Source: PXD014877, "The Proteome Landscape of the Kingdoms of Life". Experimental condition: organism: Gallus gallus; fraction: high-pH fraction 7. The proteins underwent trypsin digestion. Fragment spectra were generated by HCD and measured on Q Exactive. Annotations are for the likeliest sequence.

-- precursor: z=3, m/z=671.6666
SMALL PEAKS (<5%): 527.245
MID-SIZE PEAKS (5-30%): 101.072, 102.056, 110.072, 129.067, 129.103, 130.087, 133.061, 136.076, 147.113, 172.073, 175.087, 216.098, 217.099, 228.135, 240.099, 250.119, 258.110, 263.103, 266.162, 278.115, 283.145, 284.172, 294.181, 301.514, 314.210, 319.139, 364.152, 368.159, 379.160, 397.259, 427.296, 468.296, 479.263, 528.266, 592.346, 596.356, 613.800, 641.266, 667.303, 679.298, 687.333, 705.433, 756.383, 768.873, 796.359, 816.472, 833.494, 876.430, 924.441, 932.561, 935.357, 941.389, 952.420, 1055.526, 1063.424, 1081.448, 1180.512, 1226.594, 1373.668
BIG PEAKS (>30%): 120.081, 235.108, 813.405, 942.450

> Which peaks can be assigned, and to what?
147.11 (y1), 294.18 (y2), 479.26 (y4), 592.35 (y5), 705.43 (y6), 833.49 (y7), 932.56 (y8), 258.11 (b2), 1081.45 (b8), 1180.51 (b9), 129.10 (y1-H2O), 130.09 (y1-NH3), 816.47 (y7-NH3), 240.10 (b2-H2O), 368.16 (b3-H2O), 935.36 (b7-H2O), 1063.42 (b8-H2O), 102.06 (a1), 101.07 (Imm-Q), 110.07 (Imm-H), 120.08 (Imm-F)

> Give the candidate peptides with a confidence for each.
{"EQQWHDEQVQILNAFK": "firm, 99%"}
Probably co-isolated: DFTNYFGNLEGC[+57.0215]GAALHK, 3+, precursor 671.97. Ions: 263.10 (b2), 284.17 (y2), 364.15 (b3), 397.26 (y3), 468.30 (y4), 596.36 (y6), 756.38 (y7), 813.41 (y8), 942.45 (y9), 1226.59 (y12), 1373.67 (y13)